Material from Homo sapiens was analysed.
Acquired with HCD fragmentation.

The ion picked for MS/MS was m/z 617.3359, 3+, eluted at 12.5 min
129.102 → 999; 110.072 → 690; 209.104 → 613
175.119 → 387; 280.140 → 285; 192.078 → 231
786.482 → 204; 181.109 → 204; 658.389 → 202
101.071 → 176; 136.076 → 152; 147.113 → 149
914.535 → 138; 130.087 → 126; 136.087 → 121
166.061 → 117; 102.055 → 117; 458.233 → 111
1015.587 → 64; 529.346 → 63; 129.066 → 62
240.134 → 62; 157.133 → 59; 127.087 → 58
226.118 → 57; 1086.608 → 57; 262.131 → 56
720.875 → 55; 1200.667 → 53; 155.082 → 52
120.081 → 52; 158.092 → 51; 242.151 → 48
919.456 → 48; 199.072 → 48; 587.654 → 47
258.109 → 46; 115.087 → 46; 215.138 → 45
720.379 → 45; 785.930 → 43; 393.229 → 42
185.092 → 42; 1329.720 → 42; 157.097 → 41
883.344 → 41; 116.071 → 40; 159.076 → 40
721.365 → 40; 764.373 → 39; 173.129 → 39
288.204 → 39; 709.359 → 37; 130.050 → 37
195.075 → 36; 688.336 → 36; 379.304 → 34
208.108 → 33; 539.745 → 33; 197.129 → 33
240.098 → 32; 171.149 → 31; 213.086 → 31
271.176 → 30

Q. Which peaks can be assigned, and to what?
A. {"Imm-Q": 101.071, "Imm-E": 102.055, "Imm-H": 110.072, "y1-NH3": 158.092, "y1": 175.119, "a2": 181.109, "b2": 209.104, "int QE-H2O": 240.098, "int LQ": 242.151, "int QE": 258.109, "b3-H2O": 262.131, "y2-NH3": 271.176, "b3": 280.140, "y2": 288.204, "b4": 393.229, "y4": 529.346, "y5": 658.389, "y12-H2O²⁺": 720.379, "y12-NH3²⁺": 720.875, "b7": 764.373, "y13²⁺": 785.930, "y6": 786.482, "y7": 914.535, "y8": 1015.587, "y9": 1086.608, "y10": 1200.667, "y11": 1329.720}

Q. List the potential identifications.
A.
1. AHALQENATQKEQLLR (99%)